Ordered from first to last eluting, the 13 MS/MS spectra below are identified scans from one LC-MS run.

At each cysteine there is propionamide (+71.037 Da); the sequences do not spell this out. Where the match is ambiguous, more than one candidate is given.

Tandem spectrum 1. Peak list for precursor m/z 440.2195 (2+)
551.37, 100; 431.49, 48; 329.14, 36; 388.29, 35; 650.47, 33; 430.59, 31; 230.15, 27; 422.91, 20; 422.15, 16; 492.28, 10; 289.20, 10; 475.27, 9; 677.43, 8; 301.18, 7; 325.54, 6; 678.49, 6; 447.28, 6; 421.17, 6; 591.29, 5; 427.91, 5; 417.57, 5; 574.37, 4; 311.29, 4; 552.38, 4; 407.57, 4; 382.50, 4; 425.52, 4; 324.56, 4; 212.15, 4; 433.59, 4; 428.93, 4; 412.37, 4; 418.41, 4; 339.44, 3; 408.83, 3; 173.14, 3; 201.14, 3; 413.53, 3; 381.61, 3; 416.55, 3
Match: DNVYVNR 99%
Fragment assignments: b2-H2O 212.15; b2 230.15; y2 289.20; a3 301.18; b3-H2O 311.29; b3 329.14; y3 388.29; p-H2O²⁺ 431.49; b4-NH3 475.27; b4 492.28; y4 551.37; y4 iso1 552.38; b5-NH3 574.37; b5 591.29; y5 650.47; a6 677.43

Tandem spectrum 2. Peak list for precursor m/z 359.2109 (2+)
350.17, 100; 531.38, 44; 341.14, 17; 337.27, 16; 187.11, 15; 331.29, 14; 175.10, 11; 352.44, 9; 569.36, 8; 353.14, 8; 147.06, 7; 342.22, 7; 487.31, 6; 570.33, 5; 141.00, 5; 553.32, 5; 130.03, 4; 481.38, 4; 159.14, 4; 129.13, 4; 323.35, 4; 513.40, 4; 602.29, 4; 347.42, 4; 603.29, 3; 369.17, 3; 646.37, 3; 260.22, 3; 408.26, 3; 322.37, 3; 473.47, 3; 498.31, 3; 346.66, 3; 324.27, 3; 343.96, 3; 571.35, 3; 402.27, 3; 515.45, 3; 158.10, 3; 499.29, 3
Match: ADSIALK 98%
Fragment assignments: y1-H2O 129.13; y1 147.06; a2 159.14; b2 187.11; y2 260.22; y3 331.29; p-H2O²⁺ 350.17; b4-H2O 369.17; y5-H2O 513.40; y5 531.38; b6-H2O 553.32; y6 646.37

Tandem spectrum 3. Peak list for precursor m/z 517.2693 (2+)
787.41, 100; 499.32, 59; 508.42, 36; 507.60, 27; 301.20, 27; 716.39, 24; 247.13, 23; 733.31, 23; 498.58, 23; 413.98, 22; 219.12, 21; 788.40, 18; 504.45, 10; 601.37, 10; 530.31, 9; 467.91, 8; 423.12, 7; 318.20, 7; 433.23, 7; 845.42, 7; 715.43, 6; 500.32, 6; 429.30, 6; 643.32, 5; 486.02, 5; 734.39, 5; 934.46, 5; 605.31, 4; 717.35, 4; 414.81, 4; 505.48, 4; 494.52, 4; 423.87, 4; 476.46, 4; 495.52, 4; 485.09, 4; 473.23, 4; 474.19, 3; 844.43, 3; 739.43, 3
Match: VFADATQPGK 99%
Fragment assignments: a2 219.12; b2 247.13; y3 301.20; b3 318.20; y4 429.30; b4 433.23; y9²⁺ 467.91; b5 504.45; b5 iso1 505.48; p-H2O²⁺ 508.42; y5 530.31; y6 601.37; b6 605.31; b7-H2O 715.43; y7 716.39; y7 iso1 717.35; b7 733.31; b7 iso1 734.39; y8 787.41; y8 iso1 788.40; y9 934.46

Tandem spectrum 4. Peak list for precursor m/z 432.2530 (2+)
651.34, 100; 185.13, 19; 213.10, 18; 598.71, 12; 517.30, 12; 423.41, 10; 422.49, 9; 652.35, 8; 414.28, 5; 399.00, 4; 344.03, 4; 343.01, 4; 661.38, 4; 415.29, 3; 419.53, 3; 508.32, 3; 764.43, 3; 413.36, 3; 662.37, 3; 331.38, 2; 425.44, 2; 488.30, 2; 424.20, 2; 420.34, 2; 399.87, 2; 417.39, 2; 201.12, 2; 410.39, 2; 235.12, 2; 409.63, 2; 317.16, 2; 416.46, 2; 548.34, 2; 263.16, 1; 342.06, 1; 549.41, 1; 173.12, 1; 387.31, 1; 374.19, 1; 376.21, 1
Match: VIYNNLK 90%
Fragment assignments: a2 185.13; b2 213.10; p-H2O²⁺ 423.41; y4 488.30; y5 651.34; y5 iso1 652.35; y6 764.43

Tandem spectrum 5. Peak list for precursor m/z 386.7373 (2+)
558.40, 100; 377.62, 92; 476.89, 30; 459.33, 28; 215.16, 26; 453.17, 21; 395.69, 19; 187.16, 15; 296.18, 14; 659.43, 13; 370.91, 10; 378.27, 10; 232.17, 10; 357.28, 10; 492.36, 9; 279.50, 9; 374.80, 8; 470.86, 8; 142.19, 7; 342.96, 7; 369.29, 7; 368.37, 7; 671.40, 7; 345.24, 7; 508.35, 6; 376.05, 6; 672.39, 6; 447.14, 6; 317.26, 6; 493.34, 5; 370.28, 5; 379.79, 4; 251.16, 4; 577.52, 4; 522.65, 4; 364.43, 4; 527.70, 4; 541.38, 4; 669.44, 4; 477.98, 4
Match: LTVNIGR 99%
Fragment assignments: a2 187.16; b2 215.16; y2 232.17; b3-H2O 296.18; y3 345.24; p-H2O²⁺ 377.62; y4 459.33; y5 558.40; y6 659.43

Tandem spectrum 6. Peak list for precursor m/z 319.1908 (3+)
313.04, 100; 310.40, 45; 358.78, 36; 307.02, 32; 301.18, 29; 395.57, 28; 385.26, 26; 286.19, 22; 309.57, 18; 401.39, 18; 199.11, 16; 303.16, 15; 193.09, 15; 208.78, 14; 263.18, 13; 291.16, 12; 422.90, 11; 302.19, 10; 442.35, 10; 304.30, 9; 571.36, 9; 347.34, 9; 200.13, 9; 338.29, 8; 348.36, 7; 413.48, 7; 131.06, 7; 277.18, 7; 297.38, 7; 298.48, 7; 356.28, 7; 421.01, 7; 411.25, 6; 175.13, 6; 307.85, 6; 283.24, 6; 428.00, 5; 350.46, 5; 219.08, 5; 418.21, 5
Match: KALEEPLR 95%
Fragment assignments: y1 175.13; y3²⁺ 193.09; b5-H2O²⁺ 277.18; b5²⁺ 286.19; y3 385.26; b4 442.35; b5 571.36

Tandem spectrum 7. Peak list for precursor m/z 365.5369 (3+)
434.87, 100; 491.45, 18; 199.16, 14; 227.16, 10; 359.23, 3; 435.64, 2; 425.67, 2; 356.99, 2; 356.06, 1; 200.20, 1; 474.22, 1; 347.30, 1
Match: IIGSHIDSPR 90%
Fragment assignments: a2 199.16; b2 227.16; y3 359.23; y8²⁺ 434.87; y9²⁺ 491.45

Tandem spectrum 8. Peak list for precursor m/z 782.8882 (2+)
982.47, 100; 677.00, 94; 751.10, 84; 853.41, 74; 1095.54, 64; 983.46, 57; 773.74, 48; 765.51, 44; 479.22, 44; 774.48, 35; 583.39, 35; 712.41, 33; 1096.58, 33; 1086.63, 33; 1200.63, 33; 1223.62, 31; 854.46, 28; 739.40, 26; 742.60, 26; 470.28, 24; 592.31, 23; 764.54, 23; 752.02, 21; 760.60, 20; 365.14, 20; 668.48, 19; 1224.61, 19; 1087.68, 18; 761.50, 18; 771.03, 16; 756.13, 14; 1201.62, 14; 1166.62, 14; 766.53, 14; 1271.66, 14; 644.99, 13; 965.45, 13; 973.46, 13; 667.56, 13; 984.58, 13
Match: LVEGAIENM(ox)LNAM(ox)K 99%
Fragment assignments: y3 365.14; b5 470.28; y4 479.22; b6 583.39; y5 592.31; y12²⁺ 677.00; b7 712.41; y6 739.40; p-H2O²⁺ 773.74; y7 853.41; y7 iso1 854.46; y8-NH3 965.45; b9 973.46; y8 982.47; y8 iso1 983.46; b10 1086.63; b10 iso1 1087.68; y9 1095.54; y9 iso1 1096.58; y10 1166.62; b11 1200.63; b11 iso1 1201.62; y11 1223.62; y11 iso1 1224.61; b12 1271.66

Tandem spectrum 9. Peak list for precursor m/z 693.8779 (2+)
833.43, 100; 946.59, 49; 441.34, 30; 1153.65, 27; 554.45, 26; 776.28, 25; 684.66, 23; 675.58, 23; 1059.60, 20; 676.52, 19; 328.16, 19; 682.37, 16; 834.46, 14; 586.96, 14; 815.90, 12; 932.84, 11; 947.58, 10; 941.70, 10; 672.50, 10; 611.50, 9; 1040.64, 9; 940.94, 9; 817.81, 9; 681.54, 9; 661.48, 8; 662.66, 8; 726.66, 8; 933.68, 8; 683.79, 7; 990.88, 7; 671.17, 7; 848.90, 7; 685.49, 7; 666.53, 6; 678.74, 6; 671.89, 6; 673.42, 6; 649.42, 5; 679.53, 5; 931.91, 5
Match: DVIIIGDENAISK 99%
Fragment assignments: b3 328.16; b4 441.34; b5 554.45; y11²⁺ 586.96; b6 611.50; y6 661.48; b7 726.66; y8 833.43; y8 iso1 834.46; y9 946.59; y9 iso1 947.58; b10 1040.64; y10 1059.60; b11 1153.65

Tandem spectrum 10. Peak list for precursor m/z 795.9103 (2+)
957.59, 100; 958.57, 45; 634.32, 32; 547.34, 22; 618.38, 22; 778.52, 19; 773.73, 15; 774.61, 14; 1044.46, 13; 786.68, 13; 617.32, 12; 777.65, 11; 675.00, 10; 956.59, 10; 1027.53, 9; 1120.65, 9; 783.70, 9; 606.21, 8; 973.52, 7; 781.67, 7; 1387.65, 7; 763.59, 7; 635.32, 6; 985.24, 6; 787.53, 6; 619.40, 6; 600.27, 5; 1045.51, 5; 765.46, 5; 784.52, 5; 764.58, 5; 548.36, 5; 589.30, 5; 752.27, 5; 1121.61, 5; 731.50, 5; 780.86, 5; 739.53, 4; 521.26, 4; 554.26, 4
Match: IENNYPEIAPFVGK 99%
Fragment assignments: y5 547.34; y5 iso1 548.36; a5 606.21; b5-NH3 617.32; y6 618.38; y6 iso1 619.40; b5 634.32; b5 iso1 635.32; y12²⁺ 675.00; y13²⁺ 739.53; b8-NH3 956.59; y9 957.59; y9 iso1 958.57; b8 973.52; b9-NH3 1027.53; b9 1044.46; b9 iso1 1045.51; y10 1120.65; y10 iso1 1121.61; b12 1387.65

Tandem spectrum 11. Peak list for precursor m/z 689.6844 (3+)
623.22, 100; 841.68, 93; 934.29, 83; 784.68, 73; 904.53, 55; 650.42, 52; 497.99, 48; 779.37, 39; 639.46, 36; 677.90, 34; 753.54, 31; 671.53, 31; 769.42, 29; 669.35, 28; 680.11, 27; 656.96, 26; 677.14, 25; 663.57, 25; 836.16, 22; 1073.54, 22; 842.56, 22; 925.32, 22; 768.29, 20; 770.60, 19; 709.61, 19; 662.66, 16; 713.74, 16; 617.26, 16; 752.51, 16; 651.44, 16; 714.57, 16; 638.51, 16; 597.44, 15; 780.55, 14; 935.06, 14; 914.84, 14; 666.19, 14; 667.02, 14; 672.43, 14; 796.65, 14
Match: AEGKNPFTLDSKEPTASFK 90%
Fragment assignments: y9²⁺ 497.99; b6 597.44; y17³⁺ 623.22; y6 650.42; y6 iso1 651.44; y12²⁺ 662.66; y18³⁺ 666.19; b13²⁺ 709.61; y7 779.37; y7 iso1 780.55; y14²⁺ 784.68; y15²⁺ 841.68; y17²⁺ 934.29; b10 1073.54

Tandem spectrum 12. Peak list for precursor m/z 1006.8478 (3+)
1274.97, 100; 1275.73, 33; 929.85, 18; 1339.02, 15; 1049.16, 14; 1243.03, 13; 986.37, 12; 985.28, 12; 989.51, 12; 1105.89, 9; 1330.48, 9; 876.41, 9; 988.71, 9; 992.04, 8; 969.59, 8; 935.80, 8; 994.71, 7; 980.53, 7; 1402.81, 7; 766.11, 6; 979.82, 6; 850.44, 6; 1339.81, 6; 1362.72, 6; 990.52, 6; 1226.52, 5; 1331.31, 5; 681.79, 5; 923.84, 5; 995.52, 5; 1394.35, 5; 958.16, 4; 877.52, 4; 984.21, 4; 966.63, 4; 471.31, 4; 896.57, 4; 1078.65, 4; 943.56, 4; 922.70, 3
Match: LTQQPQIISFAGGM(ox)PAPELFPVEEM(ox)KK 90%
Fragment assignments: b4 471.31; y11²⁺ 681.79; y13²⁺ 766.11; y7 876.41; y16²⁺ 896.57; b8 922.70; y25-H2O³⁺ or y25-NH3³⁺ 929.85; b19-H2O²⁺ 989.51; y19²⁺ 1049.16; y20²⁺ 1105.89; y23²⁺ 1274.97; y24-NH3²⁺ 1330.48; y24²⁺ 1339.02; y11 1362.72; y25²⁺ 1402.81

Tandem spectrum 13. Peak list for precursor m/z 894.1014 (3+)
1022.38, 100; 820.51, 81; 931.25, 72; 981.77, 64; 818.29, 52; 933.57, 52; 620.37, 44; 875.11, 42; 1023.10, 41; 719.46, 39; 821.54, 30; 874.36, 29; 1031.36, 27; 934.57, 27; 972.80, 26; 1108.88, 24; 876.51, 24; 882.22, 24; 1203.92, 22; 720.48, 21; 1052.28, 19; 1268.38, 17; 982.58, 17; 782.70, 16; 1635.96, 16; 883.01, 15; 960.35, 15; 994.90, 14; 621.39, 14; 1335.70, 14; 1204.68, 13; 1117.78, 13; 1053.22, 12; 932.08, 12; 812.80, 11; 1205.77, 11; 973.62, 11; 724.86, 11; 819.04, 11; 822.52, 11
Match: LDAFLDGDIDEMIDALITVDQTEK 90%
Fragment assignments: y5 620.37; y5 iso1 621.39; y6 719.46; y6 iso1 720.48; b13²⁺ 724.86; b14²⁺ 782.70; b15²⁺ 818.29; y7 820.51; y7 iso1 821.54; b16²⁺ 874.36; b17²⁺ 931.25; y8 933.57; y8 iso1 934.57; b9 960.35; b18-H2O²⁺ 972.80; b18²⁺ 981.77; b19-H2O²⁺ 1022.38; b19²⁺ 1031.36; y19-H2O²⁺ 1052.28; y10 or y20²⁺ 1117.78; b12 1335.70

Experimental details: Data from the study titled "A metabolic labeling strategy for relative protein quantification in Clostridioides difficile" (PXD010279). Organism(s): Clostridioides difficile 630. The study establishes 15N metabolic labeling for relative protein quantification in Clostridioides difficile 630Δerm. Cytosolic proteomes of cells grown in complex medium (BHI) and two minimal media (CDMM, CDCM), harvested in late exponential and early stationary phase in biological triplicates, were spiked with a 15N-labelled heavy standard and compared with label-free quantification (NSAF, LFQ). Sample details: strain: 630Δerm; material: cells; extract: cytosolic protein fraction; medium: brain heart infusion (BHI) complex medium; time: late exponential phase; internal standard: 15N-labelled cells grown on 15N-CDCM. The digesting enzyme was trypsin. Instrument: LTQ Orbitrap Velos; fragmentation: CID. Fragment tolerance: 0.5 m/z.